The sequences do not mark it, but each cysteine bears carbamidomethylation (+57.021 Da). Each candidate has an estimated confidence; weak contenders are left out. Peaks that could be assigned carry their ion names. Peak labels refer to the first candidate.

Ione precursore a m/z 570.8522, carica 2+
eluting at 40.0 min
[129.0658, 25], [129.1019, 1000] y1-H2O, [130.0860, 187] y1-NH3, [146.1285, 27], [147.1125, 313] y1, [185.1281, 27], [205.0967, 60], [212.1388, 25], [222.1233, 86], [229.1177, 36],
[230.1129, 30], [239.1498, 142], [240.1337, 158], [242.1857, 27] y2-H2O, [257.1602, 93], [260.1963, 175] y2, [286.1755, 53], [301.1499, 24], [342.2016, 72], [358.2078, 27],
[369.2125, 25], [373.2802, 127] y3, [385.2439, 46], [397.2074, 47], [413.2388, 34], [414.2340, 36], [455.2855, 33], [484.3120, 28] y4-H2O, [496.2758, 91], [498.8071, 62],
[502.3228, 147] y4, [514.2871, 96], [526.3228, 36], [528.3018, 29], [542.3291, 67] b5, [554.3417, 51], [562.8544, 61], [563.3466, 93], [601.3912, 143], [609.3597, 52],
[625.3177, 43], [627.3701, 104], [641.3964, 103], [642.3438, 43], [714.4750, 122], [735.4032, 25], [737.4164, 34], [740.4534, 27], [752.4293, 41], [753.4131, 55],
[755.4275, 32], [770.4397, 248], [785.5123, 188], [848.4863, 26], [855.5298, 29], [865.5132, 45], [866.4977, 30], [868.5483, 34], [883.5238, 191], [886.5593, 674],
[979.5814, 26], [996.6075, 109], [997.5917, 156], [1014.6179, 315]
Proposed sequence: KVNSLPEILK
Probability: 0.99
Formula: C52H93N13O15
Calculated monoisotopic mass: 1139.6914 Da
Error: -1.4 ppm
Share of listed intensity explained: 31%
Taxon: Homo sapiens
Observed mass: 1139.690 Da
Stretches of unproven order: K1-L5

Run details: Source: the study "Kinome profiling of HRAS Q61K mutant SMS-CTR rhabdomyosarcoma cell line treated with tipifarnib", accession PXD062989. Sample: Homo sapiens. Experimental condition: strain: SMS-CTR; material: rhabdomyosarcoma cell line; genotype: HRAS Q61K mutant; extract: multiplexed kinase inhibitor bead enrichment. Cleaved with trypsin. Spectra were recorded on Q Exactive HF using HCD fragmentation.